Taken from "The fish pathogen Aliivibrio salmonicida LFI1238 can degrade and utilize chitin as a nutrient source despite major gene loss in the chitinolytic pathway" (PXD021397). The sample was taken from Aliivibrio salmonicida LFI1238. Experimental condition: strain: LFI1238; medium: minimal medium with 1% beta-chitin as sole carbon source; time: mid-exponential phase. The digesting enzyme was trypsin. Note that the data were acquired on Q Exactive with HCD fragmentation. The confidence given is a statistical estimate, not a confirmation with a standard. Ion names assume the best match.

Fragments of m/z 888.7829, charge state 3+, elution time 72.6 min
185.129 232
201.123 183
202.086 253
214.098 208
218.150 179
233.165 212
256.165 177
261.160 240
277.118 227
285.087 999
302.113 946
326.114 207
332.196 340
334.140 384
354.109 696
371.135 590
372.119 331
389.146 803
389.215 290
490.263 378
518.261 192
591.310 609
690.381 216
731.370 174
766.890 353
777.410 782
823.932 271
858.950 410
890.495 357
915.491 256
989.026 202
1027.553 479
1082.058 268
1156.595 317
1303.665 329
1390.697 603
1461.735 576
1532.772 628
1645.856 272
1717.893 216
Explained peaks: y2 +AK = 218.150, y3 +N = 332.196, y4 +G = 389.215, y5 +T = 490.263, y6 +T = 591.310, y7 +V = 690.381, y8 +S = 777.410, y9 +L = 890.495, y10 +H = 1027.553, y11 +E = 1156.595, y12 +F = 1303.665, y13 +S = 1390.697, y14 +A = 1461.735, y14^2+ = 731.370, y15 +A = 1532.772, y15^2+ = 766.890, y16 +L = 1645.856, y17^2+ +A = 858.950, y18^2+ +L = 915.491, y19^2+ +F = 989.026, y21^2+ +GE = 1082.058, b2 +WD = 302.113, b3 +S = 389.146, y2-17 = 201.123, b3-18 = 371.135, internal LA = 185.129, internal FL-28 = 233.165, internal ALA = 256.165, internal FL = 261.160, internal EF = 277.118, internal GEF = 334.140
Peptide call: WDSLGEFLALAASFEHLSVTTGNAK
Est. probability: 0.99
Modified residues: none | Mass error: +1.4 ppm | Intensity explained: 78% | Cleavages seen: 21 of 24 | Source protein: Isocitrate dehydrogenase [NADP] (icd, B6EIM0) | Organism: Aliivibrio salmonicida | Observed mass: 2663.327 Da